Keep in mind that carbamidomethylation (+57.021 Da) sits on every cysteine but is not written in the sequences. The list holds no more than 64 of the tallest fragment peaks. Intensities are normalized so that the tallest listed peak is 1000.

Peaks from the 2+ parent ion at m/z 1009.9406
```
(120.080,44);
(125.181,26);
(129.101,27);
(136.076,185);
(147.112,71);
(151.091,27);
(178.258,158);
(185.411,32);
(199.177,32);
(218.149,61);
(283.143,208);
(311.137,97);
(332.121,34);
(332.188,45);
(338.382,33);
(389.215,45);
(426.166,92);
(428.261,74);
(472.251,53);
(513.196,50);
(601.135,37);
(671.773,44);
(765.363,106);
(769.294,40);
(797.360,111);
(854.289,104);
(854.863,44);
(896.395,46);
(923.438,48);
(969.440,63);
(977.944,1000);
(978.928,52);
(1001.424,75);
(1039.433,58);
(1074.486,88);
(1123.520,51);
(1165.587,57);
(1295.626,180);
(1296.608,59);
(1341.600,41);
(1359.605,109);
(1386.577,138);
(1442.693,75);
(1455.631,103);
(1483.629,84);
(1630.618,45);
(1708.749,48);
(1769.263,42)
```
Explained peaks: y1+ 147.112, y2+ 218.149, y3+ 332.188, y4+ 389.215, y12+ 1165.587, y14+ 1359.605, y16++ 797.360, y17+ 1708.749, y17++ 854.863, b2+ 311.137, b3+ 426.166, b4+ 513.196, b7+ 854.289, b14+ 1483.629, y1-H2O+ 129.101, y5-CH4SO+ 472.251, y14-H2O+ 1341.600, y16-CH4SO++ 765.363, a2+ 283.143, a14+ 1455.631, parent-CH4SO++ 977.944, parent-NH3++ 1001.424, imm. F 120.080, imm. Y 136.076
First choice: YFDSFGDLSSASAIM[Oxidation]GNAK plus a sodium ion in place of a proton (+21.982 Da), site not determined [90%]

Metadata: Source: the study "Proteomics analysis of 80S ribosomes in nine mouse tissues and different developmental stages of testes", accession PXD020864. The sample was obtained from Mus musculus. 80S monosomes isolated; proteins extracted in urea buffer, trypsin digested, desalted on tC18 Sep-Pak; nanoLC (Easy-nLC 1200, PepMap C18 trap and 25 cm analytical column) coupled to Orbitrap Fusion Lumos. Cleaved with trypsin. Instrument and fragmentation method: Orbitrap Fusion Lumos, HCD.